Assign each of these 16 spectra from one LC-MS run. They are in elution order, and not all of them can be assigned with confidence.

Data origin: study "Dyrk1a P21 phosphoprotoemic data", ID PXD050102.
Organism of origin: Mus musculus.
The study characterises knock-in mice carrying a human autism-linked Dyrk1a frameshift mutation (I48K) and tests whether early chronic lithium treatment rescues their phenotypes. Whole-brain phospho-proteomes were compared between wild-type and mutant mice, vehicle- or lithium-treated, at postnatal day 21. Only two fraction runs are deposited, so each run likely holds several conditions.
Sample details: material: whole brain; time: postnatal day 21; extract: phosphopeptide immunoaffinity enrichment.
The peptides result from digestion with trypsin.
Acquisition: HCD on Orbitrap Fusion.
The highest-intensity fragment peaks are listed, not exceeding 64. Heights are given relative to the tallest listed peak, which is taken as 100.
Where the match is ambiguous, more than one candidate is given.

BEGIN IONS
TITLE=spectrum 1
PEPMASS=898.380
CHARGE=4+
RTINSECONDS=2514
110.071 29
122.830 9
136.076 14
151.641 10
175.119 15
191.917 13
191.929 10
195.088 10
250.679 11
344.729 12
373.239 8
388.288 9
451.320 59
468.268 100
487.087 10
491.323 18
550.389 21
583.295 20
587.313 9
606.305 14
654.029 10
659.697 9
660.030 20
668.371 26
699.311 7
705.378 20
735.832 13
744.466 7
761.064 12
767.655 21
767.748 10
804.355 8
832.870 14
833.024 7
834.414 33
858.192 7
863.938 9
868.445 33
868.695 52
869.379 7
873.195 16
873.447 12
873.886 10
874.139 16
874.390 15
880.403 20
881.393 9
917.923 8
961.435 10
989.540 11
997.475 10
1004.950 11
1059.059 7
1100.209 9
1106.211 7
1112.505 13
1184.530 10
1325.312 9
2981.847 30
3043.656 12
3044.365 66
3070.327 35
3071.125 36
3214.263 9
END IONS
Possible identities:
* [TMTpro]-DADVEYDS[Phospho]ESSSSGLGHSSDDSSSHGC[Carbamidomethyl]K[TMTpro], low
* [TMTpro]-DADVEYDSES[Phospho]SSSGLGHSSDDSSSHGC[Carbamidomethyl]K[TMTpro], very low
* [TMTpro]-DADVEYDSESS[Phospho]SSGLGHSSDDSSSHGC[Carbamidomethyl]K[TMTpro], very low
These differ only in where the modification sits.
Peak identities under the best match: 110.071 Imm-H | 136.076 Imm-Y | 451.320 y1 | 606.305 b3 | 668.371 y3 | 699.311 y18+++ | 705.378 b4 | 735.832 y11++ | 804.355 y12++ | 832.870 y13++ | 834.414 b5 | 873.886 precursor-H3PO4++++ | 874.139 precursor-H3PO4++++ isotope | 874.390 precursor-H3PO4++++ 2nd isotope | 880.403 y14-H2O++ | 917.923 y15++ | 961.435 y16++ | 997.475 b6 | 1004.950 y17++ | 1112.505 b7

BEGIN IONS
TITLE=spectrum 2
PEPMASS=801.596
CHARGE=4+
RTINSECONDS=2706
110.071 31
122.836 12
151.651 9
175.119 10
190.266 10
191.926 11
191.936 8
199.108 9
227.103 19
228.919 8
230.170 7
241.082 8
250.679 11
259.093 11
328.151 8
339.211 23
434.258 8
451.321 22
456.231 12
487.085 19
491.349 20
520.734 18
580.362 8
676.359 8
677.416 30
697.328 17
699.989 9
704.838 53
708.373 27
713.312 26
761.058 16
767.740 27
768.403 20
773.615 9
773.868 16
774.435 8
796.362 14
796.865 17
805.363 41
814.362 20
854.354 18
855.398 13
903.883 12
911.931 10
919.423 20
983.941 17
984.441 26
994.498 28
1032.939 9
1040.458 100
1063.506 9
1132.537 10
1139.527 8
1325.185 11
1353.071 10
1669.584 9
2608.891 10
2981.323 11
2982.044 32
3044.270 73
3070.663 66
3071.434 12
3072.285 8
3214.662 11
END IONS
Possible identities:
* [TMTpro]-EHHPEEGFS[Phospho]GSEVEEVPETPC[Carbamidomethyl]GSHR, fairly high
* [TMTpro]-EHHPEEGFSGS[Phospho]EVEEVPETPC[Carbamidomethyl]GSHR, very low
These differ only in where the modification sits.
Formula: C125[13C]7H197N36[15N]2O51PS | Calculated mass: 3202.3624 Da | Cleavages seen: 11 of 24
Peak identities under the best match: 110.071 Imm-H | 175.119 y1 | 328.151 internal PET | 434.258 b1 | 456.231 y4 | 520.734 y9++ | 697.328 b10-H3PO4++ | 708.373 b3 | 713.312 y6 | 796.362 y7-H2O | 805.363 b12-H3PO4++ | 814.362 y7 | 854.354 b12++ | 903.883 b13++ | 919.423 b14-H3PO4++ | 983.941 b15-H3PO4++ | 984.441 b15-H3PO4++ isotope | 1032.939 b15++ | 1040.458 y9 | 1063.506 b6 | 1139.527 y10

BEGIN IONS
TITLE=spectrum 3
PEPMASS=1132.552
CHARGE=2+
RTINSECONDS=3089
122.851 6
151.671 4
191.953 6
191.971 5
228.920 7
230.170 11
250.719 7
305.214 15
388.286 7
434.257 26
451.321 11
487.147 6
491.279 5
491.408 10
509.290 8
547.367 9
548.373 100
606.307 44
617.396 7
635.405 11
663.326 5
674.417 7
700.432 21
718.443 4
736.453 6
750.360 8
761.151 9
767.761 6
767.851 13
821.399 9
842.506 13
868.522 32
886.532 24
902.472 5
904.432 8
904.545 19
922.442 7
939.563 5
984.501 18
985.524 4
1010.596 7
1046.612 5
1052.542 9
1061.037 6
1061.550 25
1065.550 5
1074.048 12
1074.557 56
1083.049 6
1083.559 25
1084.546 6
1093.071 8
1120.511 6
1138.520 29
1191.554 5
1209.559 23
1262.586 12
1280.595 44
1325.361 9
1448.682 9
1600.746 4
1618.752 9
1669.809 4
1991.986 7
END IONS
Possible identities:
* [TMTpro]-EGDGSATTDAAPATS[Phospho]PK[TMTpro], medium
* [TMTpro]-EGDGSATTDAAPAT[Phospho]SPK[TMTpro], very low
These differ only in where the modification sits.
Peak identities under the best match: 305.214 whole tag | 434.257 b1 | 451.321 y1 | 491.279 b2 | 548.373 y2 | 606.307 b3 | 617.396 y3-H3PO4 | 663.326 b4 | 718.443 y4-H3PO4 | 750.360 b5 | 821.399 b6 | 886.532 y6-H3PO4 | 904.432 b7-H2O | 922.442 b7 | 984.501 y6 | 1083.559 precursor-H3PO4++ | 1120.511 b9-H2O | 1138.520 b9 | 1191.554 b10-H2O | 1209.559 b10 | 1262.586 b11-H2O | 1280.595 b11 | 1448.682 b13 | 1618.752 b15-H3PO4

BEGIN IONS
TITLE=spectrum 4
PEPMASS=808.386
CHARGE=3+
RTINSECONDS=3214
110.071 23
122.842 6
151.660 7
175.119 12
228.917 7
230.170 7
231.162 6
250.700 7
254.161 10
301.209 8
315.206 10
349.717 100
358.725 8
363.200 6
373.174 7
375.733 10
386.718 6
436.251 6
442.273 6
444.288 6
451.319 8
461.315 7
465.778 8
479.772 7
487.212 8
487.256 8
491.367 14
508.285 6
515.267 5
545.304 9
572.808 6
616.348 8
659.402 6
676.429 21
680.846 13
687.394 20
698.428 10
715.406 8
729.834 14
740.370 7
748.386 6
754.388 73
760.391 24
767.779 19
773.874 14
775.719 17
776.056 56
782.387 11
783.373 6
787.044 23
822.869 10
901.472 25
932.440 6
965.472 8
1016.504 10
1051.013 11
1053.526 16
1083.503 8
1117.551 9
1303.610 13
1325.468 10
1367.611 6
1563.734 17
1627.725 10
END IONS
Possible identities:
* [TMTpro]-RPAS[Phospho]PYGETDGEVAM[Oxidation]VTSR, high
Formula: C92[13C]7H161N26[15N]2O38PS | Calculated mass: 2422.1160 Da | Cleavages seen: 8 of 18
Peak identities: 175.119 y1 | 231.162 b1++ | 315.206 b3++ | 349.717 b4-H3PO4++ | 363.200 y3 | 461.315 b1 | 479.772 b6-H3PO4++ | 508.285 b7-H3PO4++ | 545.304 y5-CH4SO | 572.808 b8-H3PO4++ | 680.846 b10-H3PO4++ | 698.428 b4-H3PO4 | 715.406 y7-CH4SO | 729.834 b10++ | 773.874 b12-H3PO4++ | 775.719 precursor-H3PO4+++ | 787.044 precursor-CH4SO+++ | 822.869 b12++ | 901.472 y9-CH4SO | 932.440 b15-H3PO4++ | 965.472 y9 | 1016.504 y10-CH4SO | 1117.551 y11-CH4SO | 1303.610 y13-CH4SO | 1367.611 y13 | 1563.734 y15-CH4SO | 1627.725 y15

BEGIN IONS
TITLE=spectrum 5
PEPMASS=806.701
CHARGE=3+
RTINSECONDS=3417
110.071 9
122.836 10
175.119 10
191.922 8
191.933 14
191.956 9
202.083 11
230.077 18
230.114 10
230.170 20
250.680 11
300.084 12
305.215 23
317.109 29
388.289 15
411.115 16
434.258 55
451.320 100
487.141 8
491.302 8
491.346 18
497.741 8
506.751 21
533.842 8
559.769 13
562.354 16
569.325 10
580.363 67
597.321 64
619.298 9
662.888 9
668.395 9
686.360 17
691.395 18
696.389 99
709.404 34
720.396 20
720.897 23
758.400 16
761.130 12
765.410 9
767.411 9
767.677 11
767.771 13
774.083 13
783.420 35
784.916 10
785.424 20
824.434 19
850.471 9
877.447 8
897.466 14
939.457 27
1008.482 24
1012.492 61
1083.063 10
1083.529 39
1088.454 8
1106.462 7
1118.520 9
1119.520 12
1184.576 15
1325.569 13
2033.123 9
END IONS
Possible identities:
* [TMTpro]-EYVSNDATQS[Phospho]DDEEK[TMTpro], high
Formula: C85[13C]14H155N20[15N]4O43P | Calculated mass: 2417.0769 Da | Cleavages seen: 14 of 14
Peak identities: 202.083 internal SN | 230.077 internal ND | 230.114 internal TQ | 305.215 whole tag | 317.109 internal SND | 434.258 b1 | 451.320 y1 | 562.354 y2-H2O | 569.325 a2 | 580.363 y2 | 597.321 b2 | 619.298 y8-H3PO4++ | 668.395 a3 | 691.395 y3-H2O | 696.389 b3 | 709.404 y3 | 765.410 b4-H2O | 783.420 b4 | 824.434 y4 | 897.466 b5 | 939.457 y5 | 1008.482 y6-H3PO4 | 1012.492 b6 | 1083.529 b7 | 1088.454 y6-H2O | 1106.462 y6 | 1184.576 b8

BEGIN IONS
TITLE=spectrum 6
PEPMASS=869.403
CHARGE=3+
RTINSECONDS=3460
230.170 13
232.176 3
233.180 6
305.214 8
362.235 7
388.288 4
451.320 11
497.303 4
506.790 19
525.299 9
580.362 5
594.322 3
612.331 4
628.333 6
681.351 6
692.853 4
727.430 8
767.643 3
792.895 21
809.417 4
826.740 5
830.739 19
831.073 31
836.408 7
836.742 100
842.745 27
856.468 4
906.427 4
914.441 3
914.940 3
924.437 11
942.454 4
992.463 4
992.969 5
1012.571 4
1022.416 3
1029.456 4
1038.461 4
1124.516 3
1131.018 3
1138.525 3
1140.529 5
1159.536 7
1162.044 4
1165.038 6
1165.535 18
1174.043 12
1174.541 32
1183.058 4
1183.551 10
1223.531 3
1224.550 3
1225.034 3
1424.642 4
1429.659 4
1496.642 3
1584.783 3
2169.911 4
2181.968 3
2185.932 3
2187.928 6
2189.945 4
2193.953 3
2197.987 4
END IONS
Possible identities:
* [TMTpro]-GYSS[Phospho]QDAEEQDREFEK[TMTpro], fairly high
Formula: C95[13C]14H167N24[15N]4O43P | Calculated mass: 2605.1831 Da | Cleavages seen: 12 of 15
Peak identities: 305.214 whole tag | 362.235 b1 | 451.320 y1 | 497.303 a2 | 506.790 y5++ | 525.299 b2 | 580.362 y2 | 594.322 b3-H2O | 612.331 b3 | 628.333 y7++ | 681.351 b4-H3PO4 | 692.853 y8++ | 727.430 y3 | 792.895 y10++ | 809.417 b5-H3PO4 | 836.742 precursor-H3PO4+++ | 856.468 y4 | 914.441 y12++ | 914.940 y12++ isotope | 924.437 b6-H3PO4 | 992.463 y14-H3PO4++ | 992.969 y14-H3PO4++ isotope | 1012.571 y5 | 1022.416 b6 | 1029.456 b15-H3PO4++ | 1124.516 b8-H3PO4 | 1496.642 b11-H3PO4 | 1584.783 y10

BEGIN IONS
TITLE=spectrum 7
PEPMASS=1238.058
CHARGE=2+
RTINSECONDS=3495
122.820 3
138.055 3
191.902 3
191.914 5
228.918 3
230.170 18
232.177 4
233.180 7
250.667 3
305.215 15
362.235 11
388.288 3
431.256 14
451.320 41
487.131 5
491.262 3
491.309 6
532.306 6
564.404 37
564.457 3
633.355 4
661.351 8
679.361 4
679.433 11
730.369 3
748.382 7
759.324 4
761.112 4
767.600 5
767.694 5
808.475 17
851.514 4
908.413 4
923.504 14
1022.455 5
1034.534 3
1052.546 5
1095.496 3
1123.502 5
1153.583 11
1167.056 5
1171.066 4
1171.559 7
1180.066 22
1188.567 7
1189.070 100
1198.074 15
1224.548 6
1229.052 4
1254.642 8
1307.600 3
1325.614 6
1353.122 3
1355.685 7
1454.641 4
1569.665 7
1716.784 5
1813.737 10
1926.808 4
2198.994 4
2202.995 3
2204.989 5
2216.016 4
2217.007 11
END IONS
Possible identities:
* [TMTpro]-GS[Phospho]TESC[Carbamidomethyl]NTTTEDEDLK[TMTpro], fairly high
Formula: C84[13C]14H162N21[15N]4O44PS | Calculated mass: 2474.1017 Da | Cleavages seen: 11 of 15
Peak identities: 305.215 whole tag | 362.235 b1 | 431.256 b2-H3PO4 | 451.320 y1 | 532.306 b3-H3PO4 | 564.404 y2 | 661.351 b4-H3PO4 | 679.433 y3 | 748.382 b5-H3PO4 | 759.324 b4 | 808.475 y4 | 908.413 b6-H3PO4 | 923.504 y5 | 1022.455 b7-H3PO4 | 1034.534 y6-H2O | 1052.546 y6 | 1123.502 b8-H3PO4 | 1153.583 y7 | 1189.070 precursor-H3PO4++ | 1224.548 b9-H3PO4 | 1229.052 precursor-H2O++ | 1254.642 y8 | 1355.685 y9 | 1454.641 b11-H3PO4 | 1569.665 b12-H3PO4 | 1716.784 y12 | 1813.737 b14-H3PO4 | 1926.808 b15-H3PO4

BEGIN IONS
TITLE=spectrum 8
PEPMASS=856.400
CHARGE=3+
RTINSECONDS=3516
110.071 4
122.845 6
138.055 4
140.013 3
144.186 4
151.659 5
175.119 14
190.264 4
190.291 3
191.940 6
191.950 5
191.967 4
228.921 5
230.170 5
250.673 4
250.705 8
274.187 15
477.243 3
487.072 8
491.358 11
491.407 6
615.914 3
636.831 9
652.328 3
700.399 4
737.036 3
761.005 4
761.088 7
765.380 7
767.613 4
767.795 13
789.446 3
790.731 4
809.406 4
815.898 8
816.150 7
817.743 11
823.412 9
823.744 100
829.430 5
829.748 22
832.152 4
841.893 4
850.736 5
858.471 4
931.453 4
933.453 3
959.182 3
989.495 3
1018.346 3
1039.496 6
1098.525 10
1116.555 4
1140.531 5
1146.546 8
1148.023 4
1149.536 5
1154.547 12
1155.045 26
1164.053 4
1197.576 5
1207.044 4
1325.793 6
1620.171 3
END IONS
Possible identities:
* [TMTpro]-SFS[Phospho]ASQSTDREEASPVTEVR, low
* [TMTpro]-S[Phospho]FSASQSTDREEASPVTEVR, very low
* [TMTpro]-SFSAS[Phospho]QSTDREEASPVTEVR, very low
* [TMTpro]-SFSASQS[Phospho]TDREEASPVTEVR, very low
These differ only in where the modification sits.
Peak identities under the best match: 175.119 y1 | 274.187 y2 | 636.831 y11++ | 700.399 y6 | 823.744 precursor-H3PO4+++ | 850.736 precursor-NH3+++ | 858.471 y8 | 931.453 y17++ | 1039.496 y19-H3PO4++ | 1116.555 y10 | 1197.576 b9-H3PO4

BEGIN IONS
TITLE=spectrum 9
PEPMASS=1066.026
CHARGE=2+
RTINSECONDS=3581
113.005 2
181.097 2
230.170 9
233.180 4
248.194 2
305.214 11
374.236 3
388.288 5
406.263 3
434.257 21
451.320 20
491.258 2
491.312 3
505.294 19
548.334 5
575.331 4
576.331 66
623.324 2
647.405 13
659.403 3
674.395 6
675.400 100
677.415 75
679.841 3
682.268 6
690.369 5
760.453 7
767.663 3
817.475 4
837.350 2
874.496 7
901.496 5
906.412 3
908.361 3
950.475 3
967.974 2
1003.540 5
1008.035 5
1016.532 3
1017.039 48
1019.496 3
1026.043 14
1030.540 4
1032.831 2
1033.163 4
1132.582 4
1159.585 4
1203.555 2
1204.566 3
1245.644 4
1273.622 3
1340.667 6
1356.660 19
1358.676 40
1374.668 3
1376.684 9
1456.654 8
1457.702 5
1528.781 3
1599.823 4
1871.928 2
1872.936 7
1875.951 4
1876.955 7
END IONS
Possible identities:
* [TMTpro]-EAAVPEEEGGT[Phospho]PEK[TMTpro], high
Formula: C76[13C]14H146N17[15N]4O35P | Calculated mass: 2130.0379 Da | Cleavages seen: 10 of 13
Peak identities: 305.214 whole tag | 406.263 a1 | 434.257 b1 | 451.320 y1 | 505.294 b2 | 548.334 a3 | 576.331 b3 | 647.405 a4 | 659.403 y3-H2O | 675.400 b4 | 677.415 y3 | 679.841 y10-H3PO4++ | 760.453 y4-H3PO4 | 817.475 y5-H3PO4 | 874.496 y6-H3PO4 | 901.496 b6 | 1003.540 y7-H3PO4 | 1017.039 precursor-H3PO4++ | 1030.540 b7 | 1132.582 y8-H3PO4 | 1159.585 b8 | 1273.622 b10 | 1356.660 b11-H3PO4 | 1358.676 y10-H3PO4 | 1456.654 y10 | 1528.781 y12-H3PO4 | 1599.823 y13-H3PO4

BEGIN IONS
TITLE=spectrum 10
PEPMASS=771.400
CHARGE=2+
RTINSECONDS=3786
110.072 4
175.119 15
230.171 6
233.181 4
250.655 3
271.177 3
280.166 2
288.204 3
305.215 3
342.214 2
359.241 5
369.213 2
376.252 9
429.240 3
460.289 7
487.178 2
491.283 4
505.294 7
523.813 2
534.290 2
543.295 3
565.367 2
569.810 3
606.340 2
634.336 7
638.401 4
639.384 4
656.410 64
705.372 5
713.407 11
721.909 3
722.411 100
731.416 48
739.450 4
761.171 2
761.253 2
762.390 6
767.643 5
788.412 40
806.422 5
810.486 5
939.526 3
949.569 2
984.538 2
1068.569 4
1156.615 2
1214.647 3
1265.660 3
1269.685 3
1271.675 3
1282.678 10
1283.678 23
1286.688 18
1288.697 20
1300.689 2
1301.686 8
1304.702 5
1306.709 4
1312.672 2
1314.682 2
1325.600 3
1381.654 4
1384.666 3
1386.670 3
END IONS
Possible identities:
* [TMTpro]-AEEAT[Phospho]PVTALR, high
Formula: C57[13C]7H110N15[15N]2O24P | Calculated mass: 1540.7823 Da | Cleavages seen: 9 of 10
Peak identities: 175.119 y1 | 271.177 y2-NH3 | 288.204 y2 | 305.215 whole tag | 342.214 y3-NH3 | 359.241 y3 | 369.213 internal PVTA | 376.252 b1 | 460.289 y4 | 505.294 b2 | 606.340 a3 | 634.336 b3 | 638.401 y6-H2O | 639.384 y6-NH3 | 656.410 y6 | 705.372 b4 | 722.411 precursor-H3PO4++ | 739.450 y7-H3PO4 | 762.390 precursor-H2O++ | 788.412 b5-H3PO4 | 810.486 y8-H3PO4 | 939.526 y9-H3PO4 | 984.538 b7-H3PO4 | 1068.569 y10-H3PO4 | 1156.615 b9-H3PO4

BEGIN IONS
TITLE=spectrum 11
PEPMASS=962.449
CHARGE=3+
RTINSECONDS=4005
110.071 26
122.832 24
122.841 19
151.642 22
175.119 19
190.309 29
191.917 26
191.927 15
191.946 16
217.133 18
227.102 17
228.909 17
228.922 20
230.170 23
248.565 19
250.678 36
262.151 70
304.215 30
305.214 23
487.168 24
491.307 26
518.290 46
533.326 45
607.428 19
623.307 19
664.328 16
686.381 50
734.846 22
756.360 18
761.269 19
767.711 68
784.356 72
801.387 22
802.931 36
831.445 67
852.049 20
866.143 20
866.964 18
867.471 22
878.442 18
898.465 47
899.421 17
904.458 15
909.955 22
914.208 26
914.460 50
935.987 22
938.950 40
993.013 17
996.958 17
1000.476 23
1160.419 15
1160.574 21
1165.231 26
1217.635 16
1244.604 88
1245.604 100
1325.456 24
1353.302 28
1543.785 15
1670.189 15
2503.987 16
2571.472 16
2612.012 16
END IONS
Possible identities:
* [TMTpro]-SGS[Phospho]PAPETTNESVPFAQHSSLDSR, fairly high
* [TMTpro]-S[Phospho]GSPAPETTNESVPFAQHSSLDSR, very low
These differ only in where the modification sits.
Formula: C112[13C]7H187N32[15N]2O47P | Calculated mass: 2884.3201 Da | Cleavages seen: 7 of 23
Peak identities under the best match: 110.071 Imm-H | 175.119 y1 | 262.151 y2 | 305.214 whole tag | 518.290 b3-H3PO4 | 664.328 y6 | 686.381 b5-H3PO4 | 756.360 a5 | 784.356 b5 | 801.387 y7 | 1000.476 y9 | 1244.604 y11 | 1245.604 y11 isotope

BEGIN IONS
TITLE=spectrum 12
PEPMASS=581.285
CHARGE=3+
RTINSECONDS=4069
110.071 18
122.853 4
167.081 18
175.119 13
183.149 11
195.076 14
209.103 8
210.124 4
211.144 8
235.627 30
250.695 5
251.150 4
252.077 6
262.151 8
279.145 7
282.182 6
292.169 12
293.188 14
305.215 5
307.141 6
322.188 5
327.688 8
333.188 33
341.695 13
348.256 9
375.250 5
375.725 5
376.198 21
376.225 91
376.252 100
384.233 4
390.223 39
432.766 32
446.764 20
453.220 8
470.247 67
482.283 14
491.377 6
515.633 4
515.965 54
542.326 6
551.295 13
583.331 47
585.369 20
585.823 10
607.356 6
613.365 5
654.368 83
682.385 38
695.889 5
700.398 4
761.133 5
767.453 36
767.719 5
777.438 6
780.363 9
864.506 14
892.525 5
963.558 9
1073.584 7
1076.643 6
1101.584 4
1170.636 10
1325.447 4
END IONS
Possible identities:
* [TMTpro]-APS[Phospho]AS[Phospho]PLAIHASR, high
Formula: C63[13C]7H119N19[15N]2O26P2 | Calculated mass: 1740.8286 Da | Cleavages seen: 9 of 12
Peak identities: 110.071 Imm-H | 175.119 y1 | 183.149 internal PL-CO | 209.103 internal HA | 211.144 internal PL | 235.627 y4++ | 251.150 internal IH | 262.151 y2 | 282.182 internal PLA | 292.169 y5++ | 305.215 whole tag | 322.188 internal AIH | 327.688 y6++ | 333.188 y3 | 348.256 a1 | 376.252 b1 | 384.233 y7++ | 453.220 y4-NH3 | 470.247 y4 | 542.326 b3-H3PO4 | 583.331 y5 | 613.365 b4-H3PO4 | 654.368 y6 | 767.453 y7 | 780.363 b5-H3PO4 | 864.506 y8

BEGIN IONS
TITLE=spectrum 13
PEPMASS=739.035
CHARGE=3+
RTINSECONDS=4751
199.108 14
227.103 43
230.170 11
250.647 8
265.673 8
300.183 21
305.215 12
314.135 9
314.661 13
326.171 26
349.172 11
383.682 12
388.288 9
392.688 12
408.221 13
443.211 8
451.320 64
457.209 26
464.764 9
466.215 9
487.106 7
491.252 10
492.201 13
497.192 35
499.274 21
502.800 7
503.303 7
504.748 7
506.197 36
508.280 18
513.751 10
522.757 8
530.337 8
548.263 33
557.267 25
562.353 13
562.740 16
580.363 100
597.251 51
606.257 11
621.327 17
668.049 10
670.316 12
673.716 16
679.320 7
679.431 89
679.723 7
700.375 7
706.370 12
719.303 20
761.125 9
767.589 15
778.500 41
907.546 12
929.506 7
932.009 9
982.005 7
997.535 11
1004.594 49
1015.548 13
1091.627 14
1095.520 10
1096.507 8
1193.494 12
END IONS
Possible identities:
* [TMTpro]-RS[Phospho]S[Phospho]SELSPEVVEK[TMTpro], fairly high
* [TMTpro]-RS[Phospho]SS[Phospho]ELSPEVVEK[TMTpro], very low
These differ only in where the modification sits.
Formula: C76[13C]14H155N19[15N]4O36P2 | Calculated mass: 2214.0831 Da | Cleavages seen: 9 of 12
Peak identities under the best match: 199.108 internal PE-CO | 227.103 internal PE | 265.673 b2-H3PO4++ | 305.215 whole tag | 314.135 internal SPE | 314.661 b2++ | 326.171 internal PEV | 349.172 b3-H3PO4++ | 392.688 b4-H3PO4++ | 451.320 y1 | 457.209 b5-H3PO4++ | 497.192 b5-H2O++ | 502.800 y6++ | 503.303 y6++ isotope | 506.197 b5++ | 513.751 b6-H3PO4++ | 530.337 b2-H3PO4 | 557.267 b7-H3PO4++ | 562.353 y2-H2O | 562.740 b6++ | 580.363 y2 | 597.251 b7-H2O++ | 606.257 b7++ | 670.316 b9-H3PO4++ | 679.431 y3 | 706.370 precursor-H3PO4+++ | 719.303 b9++ | 778.500 y4 | 907.546 y5 | 1004.594 y6 | 1091.627 y7 | 1193.494 b7-H2O

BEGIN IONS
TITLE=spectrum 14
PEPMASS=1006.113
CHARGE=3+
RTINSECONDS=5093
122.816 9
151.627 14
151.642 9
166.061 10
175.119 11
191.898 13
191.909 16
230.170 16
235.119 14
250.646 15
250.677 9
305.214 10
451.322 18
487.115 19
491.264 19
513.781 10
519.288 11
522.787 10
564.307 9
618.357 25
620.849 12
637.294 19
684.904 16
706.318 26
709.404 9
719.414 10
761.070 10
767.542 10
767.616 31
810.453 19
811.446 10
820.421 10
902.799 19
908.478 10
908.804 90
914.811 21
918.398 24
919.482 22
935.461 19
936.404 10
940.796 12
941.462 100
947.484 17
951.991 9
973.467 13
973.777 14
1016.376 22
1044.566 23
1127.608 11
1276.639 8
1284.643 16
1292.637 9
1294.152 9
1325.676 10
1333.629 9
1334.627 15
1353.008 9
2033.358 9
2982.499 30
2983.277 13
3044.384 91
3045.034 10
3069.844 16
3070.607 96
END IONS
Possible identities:
* [TMTpro]-GC[Carbamidomethyl]DS[Phospho]PDPDTSYVLT[Phospho]PHTEEK[TMTpro], fairly high
Formula: C110[13C]14H194N26[15N]4O50P2S | Calculated mass: 3015.3107 Da | Cleavages seen: 6 of 19
Peak identities: 305.214 whole tag | 451.322 y1 | 513.781 y6-H2O++ | 522.787 y6++ | 564.307 y7-H3PO4++ | 620.849 y8-H3PO4++ | 637.294 b3 | 706.318 b4-H3PO4 | 709.404 y3 | 810.453 y4 | 918.398 b6-H3PO4 | 951.991 y14-H3PO4++ | 1016.376 b6 | 1044.566 y6 | 1127.608 y7-H3PO4

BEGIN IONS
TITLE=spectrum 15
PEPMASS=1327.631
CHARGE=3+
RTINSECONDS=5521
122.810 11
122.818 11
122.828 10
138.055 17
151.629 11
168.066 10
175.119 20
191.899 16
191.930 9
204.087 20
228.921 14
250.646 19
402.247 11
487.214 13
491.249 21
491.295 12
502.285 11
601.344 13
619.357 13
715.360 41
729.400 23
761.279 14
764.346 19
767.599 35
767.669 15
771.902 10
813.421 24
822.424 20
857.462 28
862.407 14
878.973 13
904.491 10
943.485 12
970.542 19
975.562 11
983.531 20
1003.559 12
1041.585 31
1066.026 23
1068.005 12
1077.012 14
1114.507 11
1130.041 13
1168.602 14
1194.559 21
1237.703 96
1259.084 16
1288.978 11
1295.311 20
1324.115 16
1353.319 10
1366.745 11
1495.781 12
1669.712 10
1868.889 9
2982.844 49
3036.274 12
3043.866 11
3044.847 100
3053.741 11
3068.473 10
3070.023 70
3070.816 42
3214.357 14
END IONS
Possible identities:
* [TMTpro]-RGNNSAVGS[Phospho]NADLTIEEDEEEEPVALQQAQQVR, high
Formula: C154[13C]7H264N47[15N]2O66P | Calculated mass: 3979.8721 Da | Cleavages seen: 15 of 32
Peak identities: 175.119 y1 | 402.247 y3 | 502.285 b7++ | 601.344 y5 | 619.357 y11++ | 715.360 b12-H3PO4++ | 729.400 y6 | 764.346 b12++ | 771.902 b13-H3PO4++ | 822.424 b14-H3PO4++ | 857.462 y7 | 862.407 b14-H2O++ | 878.973 b15-H3PO4++ | 904.491 b6 | 943.485 b16-H3PO4++ | 970.542 y8 | 975.562 a7 | 1003.559 b7 | 1041.585 y9 | 1114.507 b18++ | 1130.041 b19-H3PO4++ | 1194.559 b20-H3PO4++ | 1237.703 y11 | 1259.084 b21-H3PO4++ | 1366.745 y12 | 1495.781 y13 | 1868.889 y16

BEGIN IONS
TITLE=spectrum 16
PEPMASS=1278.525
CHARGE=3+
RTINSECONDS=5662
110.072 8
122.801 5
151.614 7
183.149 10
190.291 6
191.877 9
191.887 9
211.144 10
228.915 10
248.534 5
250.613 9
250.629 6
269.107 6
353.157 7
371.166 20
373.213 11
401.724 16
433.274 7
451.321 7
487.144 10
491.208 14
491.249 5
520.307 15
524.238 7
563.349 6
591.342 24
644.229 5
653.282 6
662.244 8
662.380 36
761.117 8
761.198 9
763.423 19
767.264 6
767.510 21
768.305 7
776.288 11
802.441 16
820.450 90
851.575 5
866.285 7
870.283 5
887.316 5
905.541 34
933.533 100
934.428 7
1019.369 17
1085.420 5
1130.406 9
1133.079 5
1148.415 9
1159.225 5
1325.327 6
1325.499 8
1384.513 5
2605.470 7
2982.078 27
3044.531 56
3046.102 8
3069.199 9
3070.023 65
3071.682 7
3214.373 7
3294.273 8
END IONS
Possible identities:
* [TMTpro]-GASAATGIPLES[Phospho]DEDSNDNDNDLENENC[Carbamidomethyl]MHTN, low
* [TMTpro]-GASAATGIPLESDEDS[Phospho]NDNDNDLENENC[Carbamidomethyl]MHTN, very low
These differ only in where the modification sits.
Peak identities under the best match: 110.072 Imm-H | 183.149 internal IP-CO | 211.144 internal IP | 269.107 internal MH | 353.157 y3-H2O | 371.166 y3 | 433.274 b2 | 520.307 b3 | 563.349 a4 | 591.342 b4 | 644.229 y5-H2O | 662.244 y5 | 662.380 b5 | 763.423 b6 | 776.288 y6 | 802.441 b7-H2O | 820.450 b7 | 887.316 y7-H2O | 905.541 a8 | 933.533 b8 | 1019.369 y8 | 1130.406 y9-H2O | 1148.415 y9